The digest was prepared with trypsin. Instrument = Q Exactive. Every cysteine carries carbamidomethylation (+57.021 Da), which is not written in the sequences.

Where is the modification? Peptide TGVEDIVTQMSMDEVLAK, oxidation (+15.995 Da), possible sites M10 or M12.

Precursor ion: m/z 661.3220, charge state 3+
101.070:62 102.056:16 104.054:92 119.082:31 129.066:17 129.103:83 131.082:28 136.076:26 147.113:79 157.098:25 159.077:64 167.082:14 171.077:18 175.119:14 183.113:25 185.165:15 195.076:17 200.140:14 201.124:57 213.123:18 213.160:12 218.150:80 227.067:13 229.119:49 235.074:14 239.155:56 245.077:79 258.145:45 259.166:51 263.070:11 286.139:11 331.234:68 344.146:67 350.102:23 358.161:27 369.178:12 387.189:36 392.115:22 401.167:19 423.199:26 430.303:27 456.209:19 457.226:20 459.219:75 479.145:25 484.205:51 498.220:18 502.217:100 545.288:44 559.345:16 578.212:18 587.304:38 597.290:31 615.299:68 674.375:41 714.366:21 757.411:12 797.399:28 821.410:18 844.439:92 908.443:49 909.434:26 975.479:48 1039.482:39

Modification at M12 explains y7 at 821.410 and y8 at 908.443; modification at M10 does not. The position is M12, as in TGVEDIVTQMSM(ox)DEVLAK.

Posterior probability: 0.99
Fragment ions:
imm. Q 101.070
imm. E 102.056
imm. M 104.054
y1-H2O 129.103
a2 131.082
y1 147.113
internal GV 157.098
b2 159.077
internal IV-CO 185.165
y2-H2O 200.140
y2-NH3 201.124
internal IV 213.160
y2 218.150
internal ED-H2O 227.067
internal VE 229.119
internal SM(ox) 235.074
internal ED 245.077
b3 258.145
internal M(ox)D 263.070
internal GVE 286.139
y3 331.234
internal VED 344.146
internal SM(ox)D 350.102
internal EDI 358.161
b4-H2O 369.178
b4 387.189
internal M(ox)DE 392.115
internal GVED 401.167
y4 430.303
internal SM(ox)DE 479.145
b5-H2O 484.205
b5 502.217
y5 559.345
a6 587.304
b6-H2O 597.290
b6 615.299
y6 674.375
b7 714.366
y7-CH4SO 757.411
b8-H2O 797.399
y7 821.410
y8-CH4SO 844.439
y8 908.443
y9-CH4SO 975.479
y9 1039.482